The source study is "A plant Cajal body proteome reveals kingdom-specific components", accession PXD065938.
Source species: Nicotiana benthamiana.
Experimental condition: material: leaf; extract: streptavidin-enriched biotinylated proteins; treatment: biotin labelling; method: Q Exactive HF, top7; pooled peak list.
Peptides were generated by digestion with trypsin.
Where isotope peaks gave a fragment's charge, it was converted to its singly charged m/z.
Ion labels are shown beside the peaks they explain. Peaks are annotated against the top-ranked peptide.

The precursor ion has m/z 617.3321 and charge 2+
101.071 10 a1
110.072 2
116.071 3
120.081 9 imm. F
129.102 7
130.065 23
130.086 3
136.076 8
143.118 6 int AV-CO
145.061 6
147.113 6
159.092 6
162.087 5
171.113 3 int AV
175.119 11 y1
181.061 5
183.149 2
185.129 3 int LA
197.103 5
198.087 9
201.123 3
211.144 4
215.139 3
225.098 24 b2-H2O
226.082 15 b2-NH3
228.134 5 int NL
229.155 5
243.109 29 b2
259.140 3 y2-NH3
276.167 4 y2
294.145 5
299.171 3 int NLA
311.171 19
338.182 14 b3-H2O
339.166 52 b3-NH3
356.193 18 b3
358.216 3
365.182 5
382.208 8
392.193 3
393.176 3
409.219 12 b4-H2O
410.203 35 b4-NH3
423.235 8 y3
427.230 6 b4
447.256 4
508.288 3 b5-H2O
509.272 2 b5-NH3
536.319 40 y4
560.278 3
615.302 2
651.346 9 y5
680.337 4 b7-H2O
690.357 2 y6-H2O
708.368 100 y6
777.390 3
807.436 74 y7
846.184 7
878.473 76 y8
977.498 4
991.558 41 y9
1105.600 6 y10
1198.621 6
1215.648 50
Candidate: QNLAVGDIFTR (prob. 99%)
Modified residues: none
Chemical formula: C54H88N16O17
Precursor mass error: -1.4 ppm
Matched intensity: 73%
Bond coverage: 10 of 10
Protein match: peptidylprolyl isomerase (LOC107761526, A0A1S3X5W6)
Position in protein: 469-479
Residues the ladder does not order: none